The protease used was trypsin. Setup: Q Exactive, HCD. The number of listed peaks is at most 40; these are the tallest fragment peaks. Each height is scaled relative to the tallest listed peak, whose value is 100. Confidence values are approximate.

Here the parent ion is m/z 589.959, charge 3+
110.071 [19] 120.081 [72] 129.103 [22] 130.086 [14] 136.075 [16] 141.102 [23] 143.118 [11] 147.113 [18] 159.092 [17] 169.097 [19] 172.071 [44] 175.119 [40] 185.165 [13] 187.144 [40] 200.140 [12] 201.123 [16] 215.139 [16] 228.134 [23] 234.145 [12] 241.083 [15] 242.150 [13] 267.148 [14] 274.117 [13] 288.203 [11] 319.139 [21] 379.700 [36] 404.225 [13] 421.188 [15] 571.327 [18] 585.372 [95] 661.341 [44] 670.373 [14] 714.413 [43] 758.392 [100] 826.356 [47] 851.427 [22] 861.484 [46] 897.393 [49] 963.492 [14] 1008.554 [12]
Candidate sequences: {"(+42.01)-TDLTTHDALPAWQTR": "90%"}
PTMs: acetylation on the N-terminus
Intensity explained: 35%
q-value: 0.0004
Precursor neutral mass: 1766.855 Da
Stretches of unproven order: T1-D7, A11-W12, Q13-T14
Labelled peaks:
110.071	imm(H)
159.092	imm(W)
175.119	y(1)
241.083	b(2)-H2O
379.700	y(6)^2
404.225	y(3)
661.341	y(5)
758.392	y(6)
826.356	b(7)
897.393	b(8)